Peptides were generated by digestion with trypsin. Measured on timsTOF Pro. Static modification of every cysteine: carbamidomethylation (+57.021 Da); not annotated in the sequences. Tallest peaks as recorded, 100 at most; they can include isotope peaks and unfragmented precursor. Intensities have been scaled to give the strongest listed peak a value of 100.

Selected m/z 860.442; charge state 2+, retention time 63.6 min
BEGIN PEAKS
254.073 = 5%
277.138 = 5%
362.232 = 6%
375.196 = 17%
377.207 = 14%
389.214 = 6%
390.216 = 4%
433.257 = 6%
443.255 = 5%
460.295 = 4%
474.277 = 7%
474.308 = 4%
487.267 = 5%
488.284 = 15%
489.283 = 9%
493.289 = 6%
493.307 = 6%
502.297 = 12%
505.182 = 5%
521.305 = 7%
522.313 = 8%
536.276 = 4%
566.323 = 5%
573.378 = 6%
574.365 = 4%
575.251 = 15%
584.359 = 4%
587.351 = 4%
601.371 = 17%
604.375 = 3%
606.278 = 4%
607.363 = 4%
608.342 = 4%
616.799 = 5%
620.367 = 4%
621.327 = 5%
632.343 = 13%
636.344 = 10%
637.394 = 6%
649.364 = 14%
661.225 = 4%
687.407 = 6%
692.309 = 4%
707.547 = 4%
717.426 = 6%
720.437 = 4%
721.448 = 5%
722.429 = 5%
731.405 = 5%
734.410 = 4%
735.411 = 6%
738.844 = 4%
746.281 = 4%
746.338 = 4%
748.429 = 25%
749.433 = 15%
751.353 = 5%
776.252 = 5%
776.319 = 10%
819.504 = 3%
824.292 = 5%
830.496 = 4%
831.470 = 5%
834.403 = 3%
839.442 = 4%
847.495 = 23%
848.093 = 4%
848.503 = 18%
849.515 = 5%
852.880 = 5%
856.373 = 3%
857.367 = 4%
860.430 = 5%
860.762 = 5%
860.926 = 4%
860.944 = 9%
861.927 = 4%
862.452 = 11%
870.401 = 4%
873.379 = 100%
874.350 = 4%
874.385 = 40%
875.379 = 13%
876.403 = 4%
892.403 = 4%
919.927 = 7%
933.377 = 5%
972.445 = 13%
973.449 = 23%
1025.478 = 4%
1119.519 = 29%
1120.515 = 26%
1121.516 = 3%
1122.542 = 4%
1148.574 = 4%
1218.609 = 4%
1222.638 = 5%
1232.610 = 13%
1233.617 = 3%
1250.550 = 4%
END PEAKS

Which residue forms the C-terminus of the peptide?
Lysine (K).

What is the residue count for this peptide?
It contains 15 residues.

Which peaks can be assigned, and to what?
873.379 y8
874.385 y8 13C
1119.519 y10
1120.515 y10 13C
748.429 b6
847.495 b7
848.503 b7 13C
601.371 b5
375.196 b3
575.251 y5
488.284 b4
749.433 b6 13C
1232.610 y11
972.445 y9
502.297 int(QFLL)
776.319 y7
489.283 b4 13C
521.305 int(FLLF)
389.214 int(QFL)
731.405 b6-NH3
616.799 y11²⁺
720.437 a6
1121.516 y10 13C2
819.504 a7
1233.617 y11 13C

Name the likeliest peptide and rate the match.
1. VQFLLFVPSNPNCGK (prob. 99%)